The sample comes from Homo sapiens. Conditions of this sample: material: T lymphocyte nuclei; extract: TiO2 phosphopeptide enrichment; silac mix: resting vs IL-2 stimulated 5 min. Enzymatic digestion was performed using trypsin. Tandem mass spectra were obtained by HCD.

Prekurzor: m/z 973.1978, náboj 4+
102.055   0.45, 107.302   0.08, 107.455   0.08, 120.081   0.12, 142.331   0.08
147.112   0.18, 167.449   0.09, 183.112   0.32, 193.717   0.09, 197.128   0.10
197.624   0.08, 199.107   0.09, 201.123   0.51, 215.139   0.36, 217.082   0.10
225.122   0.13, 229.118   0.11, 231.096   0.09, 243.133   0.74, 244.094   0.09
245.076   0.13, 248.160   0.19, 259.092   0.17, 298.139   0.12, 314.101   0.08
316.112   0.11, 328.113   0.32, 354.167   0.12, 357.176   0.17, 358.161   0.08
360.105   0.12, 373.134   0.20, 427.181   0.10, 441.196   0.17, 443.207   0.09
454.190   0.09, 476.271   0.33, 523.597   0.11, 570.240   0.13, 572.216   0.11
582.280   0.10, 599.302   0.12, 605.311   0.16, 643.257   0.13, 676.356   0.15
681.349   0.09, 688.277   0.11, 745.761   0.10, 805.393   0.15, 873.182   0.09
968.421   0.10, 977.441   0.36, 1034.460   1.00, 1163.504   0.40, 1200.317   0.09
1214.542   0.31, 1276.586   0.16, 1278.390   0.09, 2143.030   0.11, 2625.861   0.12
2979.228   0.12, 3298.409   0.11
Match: EVSSPDDLELELENLEINDDTLELEGGDEAEDLTK selected as M+1
Confidence: more likely than not
Alternative assignments: EVSSPDDLELELEN[Deamidated]LEINDDTLELEGGDEAEDLTK - less likely; EVSSPDDLELELENLEIN[Deamidated]DDTLELEGGDEAEDLTK - less likely
Organism: Homo sapiens; Observed mass: 3888.762 Da (M+1 peak)
Interpreted peaks (top candidate):
m/z 102.06: a1+
m/z 147.11: y1+
m/z 197.13: internal TL-H2O
m/z 201.12: a2+
m/z 215.14: internal TL
m/z 217.08: internal DT
m/z 225.12: internal LE-H2O
m/z 229.12: b2+
m/z 243.13: internal LE
m/z 244.09: internal EN
m/z 245.08: internal DE
m/z 248.16: y2+
m/z 298.14: b3-H2O+
m/z 316.11: internal DEA
m/z 328.11: internal PDD
m/z 357.18: internal LEN
m/z 358.16: internal DLE
m/z 373.13: internal GDEA
m/z 441.20: internal PDDL
m/z 476.27: y4+
m/z 570.24: internal PDDLE
m/z 605.31: y5+
m/z 676.36: y6+
m/z 805.39: y7+
m/z 977.44: y9+
m/z 1034.46: y10+
m/z 1163.50: y11+
m/z 1214.54: b11+
m/z 1276.59: y12+